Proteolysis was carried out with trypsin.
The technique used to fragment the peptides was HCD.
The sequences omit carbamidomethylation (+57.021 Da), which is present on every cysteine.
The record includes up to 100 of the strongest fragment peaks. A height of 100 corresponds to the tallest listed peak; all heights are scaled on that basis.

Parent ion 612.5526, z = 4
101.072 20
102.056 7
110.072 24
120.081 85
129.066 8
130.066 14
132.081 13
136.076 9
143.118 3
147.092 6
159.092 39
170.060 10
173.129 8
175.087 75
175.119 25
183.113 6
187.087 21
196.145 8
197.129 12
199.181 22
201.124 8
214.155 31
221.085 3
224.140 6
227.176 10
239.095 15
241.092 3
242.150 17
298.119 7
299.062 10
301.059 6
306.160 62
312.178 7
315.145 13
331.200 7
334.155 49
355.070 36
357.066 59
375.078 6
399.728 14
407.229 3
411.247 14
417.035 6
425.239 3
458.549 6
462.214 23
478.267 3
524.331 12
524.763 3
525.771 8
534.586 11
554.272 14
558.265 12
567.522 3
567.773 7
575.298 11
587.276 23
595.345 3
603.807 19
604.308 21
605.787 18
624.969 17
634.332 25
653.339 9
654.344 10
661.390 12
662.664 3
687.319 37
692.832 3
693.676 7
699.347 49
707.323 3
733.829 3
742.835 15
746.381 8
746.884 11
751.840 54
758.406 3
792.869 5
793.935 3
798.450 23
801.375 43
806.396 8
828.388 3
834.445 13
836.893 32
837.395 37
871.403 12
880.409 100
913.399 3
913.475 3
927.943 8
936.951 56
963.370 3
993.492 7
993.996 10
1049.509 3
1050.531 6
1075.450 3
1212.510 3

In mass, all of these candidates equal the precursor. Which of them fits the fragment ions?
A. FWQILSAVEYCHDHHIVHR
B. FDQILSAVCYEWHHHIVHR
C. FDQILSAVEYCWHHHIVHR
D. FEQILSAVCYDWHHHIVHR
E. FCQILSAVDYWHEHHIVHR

A fits best.

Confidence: confident, 99%
Identified fragments: 175.119 y1, 312.178 y2, 411.247 y3, 524.331 y4, 661.390 y5, 331.200 y5 2+, 798.450 y6, 399.728 y6 2+, 913.475 y7, 1050.531 y8, 525.771 y8 2+, 605.787 y9 2+, 687.319 y10 2+, 458.549 y10 3+, 751.840 y11 2+, 801.375 y12 2+, 534.586 y12 3+, 836.893 y13 2+, 558.265 y13 3+, 880.409 y14 2+, 587.276 y14 3+, 936.951 y15 2+, 624.969 y15 3+, 993.492 y16 2+, 662.664 y16 3+, 334.155 b2, 462.214 b3, 575.298 b4, 742.835 y11-H2O 2+, 871.403 y14-H2O 2+, 927.943 y15-H2O 2+, 306.160 a2, 173.129 int. LS-CO, 183.113 int. LS-H2O, 199.181 int. IL-CO, 201.124 int. LS, 214.155 int. QI-CO, 227.176 int. IL, 242.150 int. QI, 315.145 int. WQ, 101.072 imm Q, 102.056 imm E, 110.072 imm H, 120.081 imm F, 136.076 imm Y, 159.092 imm W, 837.395 y13 2+ isotope, 993.996 y16 2+ isotope